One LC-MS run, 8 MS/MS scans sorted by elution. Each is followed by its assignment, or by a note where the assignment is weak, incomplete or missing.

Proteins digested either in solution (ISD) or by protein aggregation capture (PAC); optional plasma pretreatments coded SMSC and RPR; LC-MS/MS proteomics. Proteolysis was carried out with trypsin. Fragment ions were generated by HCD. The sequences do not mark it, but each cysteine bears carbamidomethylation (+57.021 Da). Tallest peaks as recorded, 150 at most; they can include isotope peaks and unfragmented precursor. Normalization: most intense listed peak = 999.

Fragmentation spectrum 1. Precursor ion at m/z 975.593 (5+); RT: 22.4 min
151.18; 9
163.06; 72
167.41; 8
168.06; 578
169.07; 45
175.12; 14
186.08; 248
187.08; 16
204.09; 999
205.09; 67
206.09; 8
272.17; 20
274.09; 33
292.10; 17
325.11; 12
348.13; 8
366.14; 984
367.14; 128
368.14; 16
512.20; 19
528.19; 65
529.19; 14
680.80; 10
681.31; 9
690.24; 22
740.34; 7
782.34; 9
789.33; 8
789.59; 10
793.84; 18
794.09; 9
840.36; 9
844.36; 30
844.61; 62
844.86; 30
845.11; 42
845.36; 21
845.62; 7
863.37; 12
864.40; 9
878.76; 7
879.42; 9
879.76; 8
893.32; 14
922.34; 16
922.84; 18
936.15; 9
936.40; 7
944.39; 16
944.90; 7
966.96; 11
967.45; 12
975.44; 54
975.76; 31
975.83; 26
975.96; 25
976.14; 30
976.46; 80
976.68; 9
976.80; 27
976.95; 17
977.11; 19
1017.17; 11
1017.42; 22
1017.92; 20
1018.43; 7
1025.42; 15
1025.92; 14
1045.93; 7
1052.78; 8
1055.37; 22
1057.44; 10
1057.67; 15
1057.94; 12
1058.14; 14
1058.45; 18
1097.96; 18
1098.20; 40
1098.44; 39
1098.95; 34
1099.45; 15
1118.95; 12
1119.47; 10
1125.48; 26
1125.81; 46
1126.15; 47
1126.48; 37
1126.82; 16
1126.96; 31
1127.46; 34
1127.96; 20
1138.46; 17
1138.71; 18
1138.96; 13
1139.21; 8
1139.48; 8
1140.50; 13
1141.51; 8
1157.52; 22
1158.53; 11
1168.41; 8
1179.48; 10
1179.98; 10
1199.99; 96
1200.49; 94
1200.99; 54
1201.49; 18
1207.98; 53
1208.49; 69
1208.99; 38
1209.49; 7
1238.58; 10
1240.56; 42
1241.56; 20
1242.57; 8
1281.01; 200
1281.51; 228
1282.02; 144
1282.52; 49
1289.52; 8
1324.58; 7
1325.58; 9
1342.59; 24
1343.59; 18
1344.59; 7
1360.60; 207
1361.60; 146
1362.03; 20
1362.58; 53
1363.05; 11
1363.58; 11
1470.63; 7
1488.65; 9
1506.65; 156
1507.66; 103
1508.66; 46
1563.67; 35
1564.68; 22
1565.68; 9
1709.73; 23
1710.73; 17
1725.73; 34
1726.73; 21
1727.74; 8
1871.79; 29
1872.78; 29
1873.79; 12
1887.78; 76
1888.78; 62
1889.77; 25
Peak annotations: no ion series assigned
Best match: unassigned

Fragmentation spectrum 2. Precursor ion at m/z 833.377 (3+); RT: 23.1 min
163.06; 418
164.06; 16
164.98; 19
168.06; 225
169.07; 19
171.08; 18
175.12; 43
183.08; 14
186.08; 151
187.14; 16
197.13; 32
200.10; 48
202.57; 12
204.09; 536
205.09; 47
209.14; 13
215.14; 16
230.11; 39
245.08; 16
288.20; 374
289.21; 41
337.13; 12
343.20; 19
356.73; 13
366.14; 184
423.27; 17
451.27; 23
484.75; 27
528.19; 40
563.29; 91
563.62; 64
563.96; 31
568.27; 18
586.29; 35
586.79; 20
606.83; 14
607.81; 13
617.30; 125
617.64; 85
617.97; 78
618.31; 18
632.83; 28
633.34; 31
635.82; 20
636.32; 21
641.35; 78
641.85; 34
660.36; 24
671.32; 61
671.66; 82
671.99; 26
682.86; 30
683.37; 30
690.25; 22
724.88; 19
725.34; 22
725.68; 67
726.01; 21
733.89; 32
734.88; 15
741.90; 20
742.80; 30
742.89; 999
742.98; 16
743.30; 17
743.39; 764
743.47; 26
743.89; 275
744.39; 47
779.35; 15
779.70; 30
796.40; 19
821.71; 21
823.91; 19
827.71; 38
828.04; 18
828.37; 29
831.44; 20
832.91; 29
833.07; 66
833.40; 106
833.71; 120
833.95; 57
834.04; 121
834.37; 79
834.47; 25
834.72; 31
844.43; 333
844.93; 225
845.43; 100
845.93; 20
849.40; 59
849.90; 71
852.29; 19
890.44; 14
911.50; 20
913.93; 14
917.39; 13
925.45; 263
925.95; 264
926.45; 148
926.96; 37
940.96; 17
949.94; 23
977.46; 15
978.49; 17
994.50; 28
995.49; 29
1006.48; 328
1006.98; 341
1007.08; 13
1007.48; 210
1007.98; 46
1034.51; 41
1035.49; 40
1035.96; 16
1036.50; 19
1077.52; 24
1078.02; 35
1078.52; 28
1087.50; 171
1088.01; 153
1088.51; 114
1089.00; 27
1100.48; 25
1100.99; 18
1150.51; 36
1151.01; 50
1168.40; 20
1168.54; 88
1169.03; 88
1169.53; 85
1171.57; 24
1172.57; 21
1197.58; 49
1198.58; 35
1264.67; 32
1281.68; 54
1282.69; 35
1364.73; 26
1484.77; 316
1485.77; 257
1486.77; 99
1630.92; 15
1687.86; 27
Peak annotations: 175.12 = y1; 288.20 = y2; 660.36 = y6; 831.44 = y8; 484.75 = y9++; 215.14 = b2; 451.27 = b4; 994.50 = b10; 197.13 = b2-H2O; 977.46 = b10-NH3; 187.14 = a2; 423.27 = a4; 168.06 = oxonium HexNAc-2H2O; 186.08 = oxonium HexNAc-H2O; 204.09 = oxonium HexNAc; 366.14 = oxonium HexHexNAc; 528.19 = oxonium Hex2HexNAc; 563.29 = Y2+++; 617.30 = Y3+++; 641.35 = Y0++; 671.32 = Y4+++; 725.34 = Y5+++; 742.89 = Y1++; 844.43 = Y2++; 925.45 = Y3++; 1006.48 = Y4++; 1087.50 = Y5++; 1281.68 = Y0; 1484.77 = Y1; 1687.86 = Y2; 169.07 = oxonium HexNAc-2H2O isotope; 205.09 = oxonium HexNAc isotope; 289.21 = y2 isotope; 563.62 = Y2+++ isotope; 563.96 = Y2+++ 2nd isotope; 617.64 = Y3+++ isotope; 617.97 = Y3+++ 2nd isotope; 618.31 = Y3+++ 3rd isotope; 641.85 = Y0++ isotope; 671.66 = Y4+++ isotope; 671.99 = Y4+++ 2nd isotope; 743.39 = Y1++ isotope; 743.89 = Y1++ 2nd isotope; 744.39 = Y1++ 3rd isotope; 844.93 = Y2++ isotope; 845.43 = Y2++ 2nd isotope; 845.93 = Y2++ 3rd isotope; 925.95 = Y3++ isotope; 926.45 = Y3++ 2nd isotope; 926.96 = Y3++ 3rd isotope; 1006.98 = Y4++ isotope; 1007.48 = Y4++ 2nd isotope; 1007.98 = Y4++ 3rd isotope; 1088.01 = Y5++ isotope; 1088.51 = Y5++ 2nd isotope; 1089.00 = Y5++ 3rd isotope; 1282.69 = Y0 isotope; 1485.77 = Y1 isotope; 1486.77 = Y1 2nd isotope
Best match: ITVHGN(HexNAc2Hex5)GSLDIR, probability 90%
Molecular formula: C100H168N20O53
Backbone bonds with an ion: 6 of 11

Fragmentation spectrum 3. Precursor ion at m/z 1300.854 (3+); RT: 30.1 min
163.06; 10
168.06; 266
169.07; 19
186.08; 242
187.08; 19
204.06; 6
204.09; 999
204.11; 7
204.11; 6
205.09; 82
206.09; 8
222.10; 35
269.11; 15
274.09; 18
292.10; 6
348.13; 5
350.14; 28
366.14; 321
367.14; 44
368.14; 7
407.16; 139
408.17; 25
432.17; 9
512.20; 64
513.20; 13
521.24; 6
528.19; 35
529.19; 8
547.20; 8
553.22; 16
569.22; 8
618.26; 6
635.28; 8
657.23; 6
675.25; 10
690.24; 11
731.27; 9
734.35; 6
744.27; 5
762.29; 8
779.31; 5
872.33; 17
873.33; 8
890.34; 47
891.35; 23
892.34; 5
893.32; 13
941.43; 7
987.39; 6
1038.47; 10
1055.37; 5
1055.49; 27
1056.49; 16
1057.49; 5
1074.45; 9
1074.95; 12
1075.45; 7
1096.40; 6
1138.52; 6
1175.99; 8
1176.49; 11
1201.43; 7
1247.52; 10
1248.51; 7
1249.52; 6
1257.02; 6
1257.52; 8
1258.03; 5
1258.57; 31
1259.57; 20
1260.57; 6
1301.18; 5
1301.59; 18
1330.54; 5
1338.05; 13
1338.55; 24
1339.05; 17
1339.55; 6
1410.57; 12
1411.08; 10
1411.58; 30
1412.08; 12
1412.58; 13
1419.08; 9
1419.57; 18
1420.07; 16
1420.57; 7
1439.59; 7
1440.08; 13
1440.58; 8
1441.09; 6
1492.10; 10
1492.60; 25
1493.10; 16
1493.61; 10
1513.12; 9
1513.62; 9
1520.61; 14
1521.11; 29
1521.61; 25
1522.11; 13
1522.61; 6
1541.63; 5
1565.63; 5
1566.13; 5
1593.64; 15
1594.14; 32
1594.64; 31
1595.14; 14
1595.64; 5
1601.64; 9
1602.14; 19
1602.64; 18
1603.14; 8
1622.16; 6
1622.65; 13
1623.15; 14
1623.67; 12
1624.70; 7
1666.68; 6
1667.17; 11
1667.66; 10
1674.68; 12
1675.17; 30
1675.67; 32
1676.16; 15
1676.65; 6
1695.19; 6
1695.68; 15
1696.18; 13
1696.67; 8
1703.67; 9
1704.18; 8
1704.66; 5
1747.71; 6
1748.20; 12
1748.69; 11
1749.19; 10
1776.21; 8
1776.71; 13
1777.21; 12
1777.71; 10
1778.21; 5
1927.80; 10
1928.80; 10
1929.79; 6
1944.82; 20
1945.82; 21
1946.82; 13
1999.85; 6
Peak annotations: no ion series assigned
Best match: unknown

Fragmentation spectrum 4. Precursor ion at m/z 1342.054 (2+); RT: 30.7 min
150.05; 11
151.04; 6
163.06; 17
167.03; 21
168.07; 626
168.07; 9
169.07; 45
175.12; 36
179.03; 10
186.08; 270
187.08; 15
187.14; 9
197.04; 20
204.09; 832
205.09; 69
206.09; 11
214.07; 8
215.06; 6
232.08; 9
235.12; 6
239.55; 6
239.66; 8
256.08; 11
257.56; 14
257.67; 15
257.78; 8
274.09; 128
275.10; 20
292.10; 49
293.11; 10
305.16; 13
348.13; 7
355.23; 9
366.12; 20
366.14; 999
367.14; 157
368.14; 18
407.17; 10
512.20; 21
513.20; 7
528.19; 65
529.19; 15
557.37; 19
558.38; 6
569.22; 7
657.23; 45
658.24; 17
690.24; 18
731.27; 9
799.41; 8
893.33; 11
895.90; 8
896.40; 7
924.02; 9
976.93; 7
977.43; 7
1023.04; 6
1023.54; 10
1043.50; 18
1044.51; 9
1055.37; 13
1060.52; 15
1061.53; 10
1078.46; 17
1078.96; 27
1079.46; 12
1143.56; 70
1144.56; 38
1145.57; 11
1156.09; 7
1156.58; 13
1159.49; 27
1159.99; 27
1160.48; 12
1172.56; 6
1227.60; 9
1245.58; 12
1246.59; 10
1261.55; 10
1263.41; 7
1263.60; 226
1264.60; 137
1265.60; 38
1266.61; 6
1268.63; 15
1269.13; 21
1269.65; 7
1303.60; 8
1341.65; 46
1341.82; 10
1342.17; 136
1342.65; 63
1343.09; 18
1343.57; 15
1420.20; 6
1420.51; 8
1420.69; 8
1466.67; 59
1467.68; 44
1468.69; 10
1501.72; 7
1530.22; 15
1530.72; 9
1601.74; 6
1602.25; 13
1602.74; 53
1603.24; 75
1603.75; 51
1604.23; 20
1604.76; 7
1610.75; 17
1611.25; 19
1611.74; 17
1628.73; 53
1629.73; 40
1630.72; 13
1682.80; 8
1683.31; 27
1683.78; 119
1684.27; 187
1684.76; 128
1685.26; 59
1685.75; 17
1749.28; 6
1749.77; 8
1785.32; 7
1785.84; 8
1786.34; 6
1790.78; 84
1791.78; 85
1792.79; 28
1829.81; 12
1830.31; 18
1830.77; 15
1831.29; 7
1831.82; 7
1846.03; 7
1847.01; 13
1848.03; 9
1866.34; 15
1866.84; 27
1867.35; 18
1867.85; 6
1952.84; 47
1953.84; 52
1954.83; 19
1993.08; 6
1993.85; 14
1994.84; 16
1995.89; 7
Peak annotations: no ion series assigned
Best match: no peptide assigned

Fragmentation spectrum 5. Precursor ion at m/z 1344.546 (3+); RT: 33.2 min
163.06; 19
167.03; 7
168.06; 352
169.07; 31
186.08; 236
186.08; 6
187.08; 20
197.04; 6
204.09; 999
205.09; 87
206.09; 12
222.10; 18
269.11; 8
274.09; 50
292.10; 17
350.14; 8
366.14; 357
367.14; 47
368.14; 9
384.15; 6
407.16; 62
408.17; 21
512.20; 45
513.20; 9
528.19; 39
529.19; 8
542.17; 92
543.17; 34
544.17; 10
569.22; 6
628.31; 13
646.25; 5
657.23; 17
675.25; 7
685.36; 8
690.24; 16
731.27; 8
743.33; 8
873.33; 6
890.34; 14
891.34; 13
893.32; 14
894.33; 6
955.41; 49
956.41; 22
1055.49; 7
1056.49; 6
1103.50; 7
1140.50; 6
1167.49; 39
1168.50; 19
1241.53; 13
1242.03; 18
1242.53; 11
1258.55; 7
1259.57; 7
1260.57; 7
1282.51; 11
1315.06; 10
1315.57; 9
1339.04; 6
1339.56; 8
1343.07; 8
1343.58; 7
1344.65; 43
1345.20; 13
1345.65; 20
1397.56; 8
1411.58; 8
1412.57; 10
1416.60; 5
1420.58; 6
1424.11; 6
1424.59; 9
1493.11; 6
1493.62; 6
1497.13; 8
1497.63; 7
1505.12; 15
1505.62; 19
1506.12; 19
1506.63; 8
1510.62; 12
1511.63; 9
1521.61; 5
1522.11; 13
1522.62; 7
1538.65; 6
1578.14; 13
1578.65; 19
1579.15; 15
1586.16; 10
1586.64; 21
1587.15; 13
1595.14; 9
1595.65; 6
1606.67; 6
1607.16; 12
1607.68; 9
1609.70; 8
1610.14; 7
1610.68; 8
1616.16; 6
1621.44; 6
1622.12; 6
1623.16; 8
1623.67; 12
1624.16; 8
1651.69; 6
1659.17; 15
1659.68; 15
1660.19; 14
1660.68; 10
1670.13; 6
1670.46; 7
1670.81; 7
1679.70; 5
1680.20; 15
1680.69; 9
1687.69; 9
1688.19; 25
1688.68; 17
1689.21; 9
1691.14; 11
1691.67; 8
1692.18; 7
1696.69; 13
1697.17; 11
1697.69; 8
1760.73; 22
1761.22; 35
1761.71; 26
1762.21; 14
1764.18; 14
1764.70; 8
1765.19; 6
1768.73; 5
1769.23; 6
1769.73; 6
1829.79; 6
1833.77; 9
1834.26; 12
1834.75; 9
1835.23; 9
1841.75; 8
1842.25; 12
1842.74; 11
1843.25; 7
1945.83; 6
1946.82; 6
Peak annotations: 628.31 = y5; 955.41 = y8; 1167.49 = y10; 1282.51 = y11; 1510.62 = y13; 168.06 = oxonium HexNAc-2H2O; 186.08 = oxonium HexNAc-H2O; 204.09 = oxonium HexNAc; 366.14 = oxonium HexHexNAc; 512.20 = oxonium HexHexNAcFuc; 528.19 = oxonium Hex2HexNAc; 1241.53 = Y1++; 1505.12 = Y4++; 646.25 = int(PDDGFN); 169.07 = oxonium HexNAc-2H2O isotope; 187.08 = oxonium HexNAc-H2O isotope; 205.09 = oxonium HexNAc isotope; 206.09 = oxonium HexNAc 2nd isotope; 367.14 = oxonium HexHexNAc isotope; 368.14 = oxonium HexHexNAc 2nd isotope; 513.20 = oxonium HexHexNAcFuc isotope; 529.19 = oxonium Hex2HexNAc isotope; 956.41 = y8 isotope; 1168.50 = y10 isotope; 1242.03 = Y1++ isotope; 1242.53 = Y1++ 2nd isotope; 1505.62 = Y4++ isotope; 1506.12 = Y4++ 2nd isotope; 1506.63 = Y4++ 3rd isotope
Best match: NATYGYVLDDPDPDDGFNYK carrying about 1753 Da of N-glycan of unsettled composition, probability 90%

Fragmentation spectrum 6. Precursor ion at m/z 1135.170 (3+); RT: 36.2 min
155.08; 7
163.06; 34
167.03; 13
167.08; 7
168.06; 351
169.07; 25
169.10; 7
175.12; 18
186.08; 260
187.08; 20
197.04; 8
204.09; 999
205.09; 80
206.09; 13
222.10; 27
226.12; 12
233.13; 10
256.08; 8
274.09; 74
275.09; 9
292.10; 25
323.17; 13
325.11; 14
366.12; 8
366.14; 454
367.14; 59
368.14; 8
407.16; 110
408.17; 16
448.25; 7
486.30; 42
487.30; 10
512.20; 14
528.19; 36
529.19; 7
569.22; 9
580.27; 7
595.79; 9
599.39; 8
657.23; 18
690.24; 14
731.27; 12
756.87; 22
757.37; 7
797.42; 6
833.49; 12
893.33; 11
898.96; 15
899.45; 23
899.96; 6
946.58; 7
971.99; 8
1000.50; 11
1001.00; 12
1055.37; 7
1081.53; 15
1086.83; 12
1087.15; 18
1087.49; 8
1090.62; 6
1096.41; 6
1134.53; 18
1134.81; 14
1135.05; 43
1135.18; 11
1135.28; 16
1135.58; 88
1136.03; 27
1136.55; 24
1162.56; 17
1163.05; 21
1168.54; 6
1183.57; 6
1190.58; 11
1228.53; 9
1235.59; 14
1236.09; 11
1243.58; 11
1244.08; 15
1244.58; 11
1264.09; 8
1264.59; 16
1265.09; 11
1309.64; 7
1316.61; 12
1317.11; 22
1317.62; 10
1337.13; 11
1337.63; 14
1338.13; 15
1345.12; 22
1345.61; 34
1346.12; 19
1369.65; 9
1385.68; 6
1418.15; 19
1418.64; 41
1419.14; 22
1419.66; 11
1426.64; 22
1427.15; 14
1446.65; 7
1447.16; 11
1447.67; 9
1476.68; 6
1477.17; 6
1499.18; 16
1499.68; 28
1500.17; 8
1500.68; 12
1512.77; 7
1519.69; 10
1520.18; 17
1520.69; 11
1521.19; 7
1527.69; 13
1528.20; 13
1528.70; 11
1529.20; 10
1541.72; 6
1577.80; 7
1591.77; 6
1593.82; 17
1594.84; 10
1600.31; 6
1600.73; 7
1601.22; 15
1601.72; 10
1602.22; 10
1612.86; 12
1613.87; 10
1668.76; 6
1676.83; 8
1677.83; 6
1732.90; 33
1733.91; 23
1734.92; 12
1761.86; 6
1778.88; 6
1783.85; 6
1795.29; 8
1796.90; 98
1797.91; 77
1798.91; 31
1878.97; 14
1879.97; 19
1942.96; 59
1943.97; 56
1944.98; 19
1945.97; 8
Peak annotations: 175.12 = y1; 486.30 = y4; 833.49 = y7; 168.06 = oxonium HexNAc-2H2O; 186.08 = oxonium HexNAc-H2O; 204.09 = oxonium HexNAc; 366.14 = oxonium HexHexNAc; 512.20 = oxonium HexHexNAcFuc; 528.19 = oxonium Hex2HexNAc; 898.96 = Y1++; 1000.50 = Y2++; 1081.53 = Y3++; 1162.56 = Y4++; 1243.58 = Y5++; 1593.82 = Y0; 1796.90 = Y1; 1942.96 = Y1+Fuc; 169.07 = oxonium HexNAc-2H2O isotope; 187.08 = oxonium HexNAc-H2O isotope; 205.09 = oxonium HexNAc isotope; 206.09 = oxonium HexNAc 2nd isotope; 367.14 = oxonium HexHexNAc isotope; 368.14 = oxonium HexHexNAc 2nd isotope; 487.30 = y4 isotope; 529.19 = oxonium Hex2HexNAc isotope; 899.45 = Y1++ isotope; 899.96 = Y1++ 2nd isotope; 1001.00 = Y2++ isotope; 1244.08 = Y5++ isotope; 1244.58 = Y5++ 2nd isotope; 1797.91 = Y1 isotope; 1798.91 = Y1 2nd isotope; 1943.97 = Y1+Fuc isotope; 1944.98 = Y1+Fuc 2nd isotope; 1945.97 = Y1+Fuc 3rd isotope
Best match: M(ox)IENGSLSFLPTLR plus an N-glycan near 1810 Da; its composition is open, probability 90%

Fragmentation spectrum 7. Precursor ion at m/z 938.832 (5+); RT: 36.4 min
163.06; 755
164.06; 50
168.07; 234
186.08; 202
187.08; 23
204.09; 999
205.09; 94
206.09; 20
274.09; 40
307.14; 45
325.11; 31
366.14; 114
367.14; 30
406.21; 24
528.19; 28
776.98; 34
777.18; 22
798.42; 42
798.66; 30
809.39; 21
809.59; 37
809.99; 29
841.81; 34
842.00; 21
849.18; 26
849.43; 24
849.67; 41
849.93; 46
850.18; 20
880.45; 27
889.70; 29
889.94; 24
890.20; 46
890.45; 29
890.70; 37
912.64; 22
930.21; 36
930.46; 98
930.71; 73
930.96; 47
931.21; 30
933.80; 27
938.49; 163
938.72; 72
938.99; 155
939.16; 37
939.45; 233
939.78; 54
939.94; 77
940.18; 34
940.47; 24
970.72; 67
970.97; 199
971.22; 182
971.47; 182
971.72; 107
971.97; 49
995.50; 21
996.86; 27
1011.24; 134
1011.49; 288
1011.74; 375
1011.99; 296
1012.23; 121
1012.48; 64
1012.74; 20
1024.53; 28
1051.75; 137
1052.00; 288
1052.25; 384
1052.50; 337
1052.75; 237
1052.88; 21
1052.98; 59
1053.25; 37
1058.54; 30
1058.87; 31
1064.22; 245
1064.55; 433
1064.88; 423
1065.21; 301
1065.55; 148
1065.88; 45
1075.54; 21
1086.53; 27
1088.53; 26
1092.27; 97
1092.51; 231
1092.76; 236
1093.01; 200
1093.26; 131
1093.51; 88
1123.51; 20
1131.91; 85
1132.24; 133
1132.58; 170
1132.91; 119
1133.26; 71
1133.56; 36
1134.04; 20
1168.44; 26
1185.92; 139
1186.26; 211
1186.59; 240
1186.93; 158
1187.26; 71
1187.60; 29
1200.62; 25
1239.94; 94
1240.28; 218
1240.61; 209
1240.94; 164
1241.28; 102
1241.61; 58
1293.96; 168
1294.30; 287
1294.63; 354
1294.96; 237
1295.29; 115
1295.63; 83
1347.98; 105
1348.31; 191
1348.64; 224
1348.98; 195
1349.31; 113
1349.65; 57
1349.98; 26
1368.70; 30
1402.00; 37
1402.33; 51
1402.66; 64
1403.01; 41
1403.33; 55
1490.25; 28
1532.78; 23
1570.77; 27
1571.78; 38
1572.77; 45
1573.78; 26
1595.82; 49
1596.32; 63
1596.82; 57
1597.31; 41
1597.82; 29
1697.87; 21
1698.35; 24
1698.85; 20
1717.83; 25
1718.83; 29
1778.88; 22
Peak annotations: 307.14 = y2; 406.21 = y3; 1086.53 = y8; 880.45 = y14++; 995.50 = y16++; 1595.82 = y13-NH3; 168.07 = oxonium HexNAc-2H2O; 186.08 = oxonium HexNAc-H2O; 204.09 = oxonium HexNAc; 366.14 = oxonium HexHexNAc; 528.19 = oxonium Hex2HexNAc; 849.18 = Y2++++; 889.70 = Y3++++; 930.21 = Y4++++; 970.72 = Y5++++; 1064.22 = Y1+++; 1131.91 = Y2+++; 1185.92 = Y3+++; 1239.94 = Y4+++; 1293.96 = Y5+++; 187.08 = oxonium HexNAc-H2O isotope; 205.09 = oxonium HexNAc isotope; 206.09 = oxonium HexNAc 2nd isotope; 367.14 = oxonium HexHexNAc isotope; 849.43 = Y2++++ isotope; 889.94 = Y3++++ isotope; 930.46 = Y4++++ isotope; 930.71 = Y4++++ 2nd isotope; 930.96 = Y4++++ 3rd isotope; 970.97 = Y5++++ isotope; 971.22 = Y5++++ 2nd isotope; 971.47 = Y5++++ 3rd isotope; 1064.55 = Y1+++ isotope; 1064.88 = Y1+++ 2nd isotope; 1065.21 = Y1+++ 3rd isotope; 1132.24 = Y2+++ isotope; 1132.58 = Y2+++ 2nd isotope; 1132.91 = Y2+++ 3rd isotope; 1186.26 = Y3+++ isotope; 1186.59 = Y3+++ 2nd isotope; 1186.93 = Y3+++ 3rd isotope; 1240.28 = Y4+++ isotope; 1240.61 = Y4+++ 2nd isotope; 1240.94 = Y4+++ 3rd isotope; 1294.30 = Y5+++ isotope; 1294.63 = Y5+++ 2nd isotope; 1294.96 = Y5+++ 3rd isotope; 1596.82 = y13-NH3 isotope; 1597.82 = y13-NH3 2nd isotope
Best match: APPRN(HexNAc2Hex8)YSVIVMFTALQLHRQCVVCK, probability 90%
Molecular formula: C196H321N41O84S3
Backbone bonds with an ion: 5 of 24

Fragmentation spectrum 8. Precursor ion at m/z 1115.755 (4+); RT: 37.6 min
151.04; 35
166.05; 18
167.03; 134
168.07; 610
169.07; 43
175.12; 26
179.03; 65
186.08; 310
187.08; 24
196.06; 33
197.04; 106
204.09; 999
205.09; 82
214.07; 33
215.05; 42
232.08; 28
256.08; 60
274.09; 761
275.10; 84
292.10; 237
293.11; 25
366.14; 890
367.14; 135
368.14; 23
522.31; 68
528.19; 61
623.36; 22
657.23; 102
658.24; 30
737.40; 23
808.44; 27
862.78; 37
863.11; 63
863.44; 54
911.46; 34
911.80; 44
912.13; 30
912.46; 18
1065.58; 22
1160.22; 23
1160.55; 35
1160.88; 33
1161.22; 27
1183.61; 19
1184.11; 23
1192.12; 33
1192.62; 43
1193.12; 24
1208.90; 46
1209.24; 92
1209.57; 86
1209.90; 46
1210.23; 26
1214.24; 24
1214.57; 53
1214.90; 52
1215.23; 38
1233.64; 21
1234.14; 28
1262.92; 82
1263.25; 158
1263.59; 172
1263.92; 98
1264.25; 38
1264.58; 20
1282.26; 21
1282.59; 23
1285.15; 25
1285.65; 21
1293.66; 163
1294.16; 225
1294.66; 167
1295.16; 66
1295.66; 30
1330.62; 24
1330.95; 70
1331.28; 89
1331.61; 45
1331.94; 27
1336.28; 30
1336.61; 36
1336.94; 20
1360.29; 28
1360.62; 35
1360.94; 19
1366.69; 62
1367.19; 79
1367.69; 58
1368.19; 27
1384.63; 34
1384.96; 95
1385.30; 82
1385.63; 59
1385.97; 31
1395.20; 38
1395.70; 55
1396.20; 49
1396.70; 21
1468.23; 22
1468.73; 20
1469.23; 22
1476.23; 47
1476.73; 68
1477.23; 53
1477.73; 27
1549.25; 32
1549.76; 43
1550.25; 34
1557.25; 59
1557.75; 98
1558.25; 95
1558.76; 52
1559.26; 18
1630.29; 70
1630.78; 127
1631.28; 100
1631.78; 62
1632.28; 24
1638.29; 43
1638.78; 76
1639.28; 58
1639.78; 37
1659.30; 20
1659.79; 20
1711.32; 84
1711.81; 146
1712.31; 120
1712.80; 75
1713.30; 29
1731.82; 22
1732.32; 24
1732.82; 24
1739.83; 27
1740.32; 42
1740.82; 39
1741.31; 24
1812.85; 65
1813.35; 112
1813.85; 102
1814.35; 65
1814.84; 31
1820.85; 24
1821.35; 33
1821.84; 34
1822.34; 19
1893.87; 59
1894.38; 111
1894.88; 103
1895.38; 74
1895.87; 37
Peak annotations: 175.12 = y1; 522.31 = y4; 623.36 = y5; 737.40 = y6; 808.44 = y7; 1065.58 = y10; 168.07 = oxonium HexNAc-2H2O; 186.08 = oxonium HexNAc-H2O; 204.09 = oxonium HexNAc; 366.14 = oxonium HexHexNAc; 528.19 = oxonium Hex2HexNAc; 862.78 = Y1+++; 911.46 = Y1+Fuc+++; 1192.12 = Y0++; 1293.66 = Y1++; 1366.69 = Y1+Fuc++; 1395.20 = Y2++; 1468.23 = Y2+Fuc++; 1476.23 = Y3++; 1557.25 = Y4++; 1638.29 = Y5++; 169.07 = oxonium HexNAc-2H2O isotope; 187.08 = oxonium HexNAc-H2O isotope; 205.09 = oxonium HexNAc isotope; 367.14 = oxonium HexHexNAc isotope; 368.14 = oxonium HexHexNAc 2nd isotope; 863.11 = Y1+++ isotope; 863.44 = Y1+++ 2nd isotope; 911.80 = Y1+Fuc+++ isotope; 912.13 = Y1+Fuc+++ 2nd isotope; 912.46 = Y1+Fuc+++ 3rd isotope; 1192.62 = Y0++ isotope; 1193.12 = Y0++ 2nd isotope; 1294.16 = Y1++ isotope; 1294.66 = Y1++ 2nd isotope; 1295.16 = Y1++ 3rd isotope; 1367.19 = Y1+Fuc++ isotope; 1367.69 = Y1+Fuc++ 2nd isotope; 1368.19 = Y1+Fuc++ 3rd isotope; 1395.70 = Y2++ isotope; 1396.20 = Y2++ 2nd isotope; 1396.70 = Y2++ 3rd isotope; 1468.73 = Y2+Fuc++ isotope; 1469.23 = Y2+Fuc++ 2nd isotope; 1476.73 = Y3++ isotope; 1477.23 = Y3++ 2nd isotope; 1477.73 = Y3++ 3rd isotope; 1557.75 = Y4++ isotope; 1558.25 = Y4++ 2nd isotope; 1558.76 = Y4++ 3rd isotope; 1638.78 = Y5++ isotope; 1639.28 = Y5++ 2nd isotope; 1639.78 = Y5++ 3rd isotope
Best match: LGLSFNSISAVDNGSLANTPHLR plus an N-glycan near 2077 Da; its composition is open, probability 90%